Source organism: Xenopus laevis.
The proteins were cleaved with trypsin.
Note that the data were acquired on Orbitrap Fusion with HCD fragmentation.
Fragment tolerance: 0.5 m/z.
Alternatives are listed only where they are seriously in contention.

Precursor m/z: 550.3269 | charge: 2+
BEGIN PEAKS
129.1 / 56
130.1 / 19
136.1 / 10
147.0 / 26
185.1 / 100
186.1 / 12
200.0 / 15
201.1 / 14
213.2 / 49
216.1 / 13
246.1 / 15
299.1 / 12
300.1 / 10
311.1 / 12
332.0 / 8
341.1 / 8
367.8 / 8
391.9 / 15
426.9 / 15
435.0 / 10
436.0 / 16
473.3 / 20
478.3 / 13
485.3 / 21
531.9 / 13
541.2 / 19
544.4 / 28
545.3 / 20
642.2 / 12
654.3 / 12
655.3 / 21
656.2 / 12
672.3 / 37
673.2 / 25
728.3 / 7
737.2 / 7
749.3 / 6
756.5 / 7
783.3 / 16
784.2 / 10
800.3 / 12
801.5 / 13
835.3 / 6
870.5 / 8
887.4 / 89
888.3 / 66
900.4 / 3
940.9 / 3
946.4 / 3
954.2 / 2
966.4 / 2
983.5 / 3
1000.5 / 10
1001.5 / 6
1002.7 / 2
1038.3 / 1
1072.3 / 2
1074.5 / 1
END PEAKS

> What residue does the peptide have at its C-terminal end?
Residue: lysine (K).

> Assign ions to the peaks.
m/z 147.0: y_1
m/z 246.1: y_2
m/z 473.3: y_5
m/z 544.4: y_6
m/z 672.3: y_7
m/z 800.3: y_8
m/z 887.4: y_9
m/z 1000.5: y_10
m/z 213.2: b_2
m/z 129.1: y_1-18
m/z 655.3: y_7-17
m/z 783.3: y_8-17
m/z 870.5: y_9-17
m/z 983.5: y_10-17
m/z 737.2: b_8-18
m/z 185.1: a_2
m/z 541.2: precursor-18^2
m/z 656.2: y_7-17 isotope
m/z 784.2: y_8-17 isotope
m/z 1001.5: y_10 isotope

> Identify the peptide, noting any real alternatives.
VLSQQAGAVVK
Estimated confidence: very high

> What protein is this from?
Adenylosuccinate lyase (adsl.L, Q7ZY16), residues 424 to 434; number of other genes with the same peptide: 1.

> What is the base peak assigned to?
m/z 185.1 = a_2; the first 2 residues (VL), charge 1+, minus CO.

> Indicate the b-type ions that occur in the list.
b2.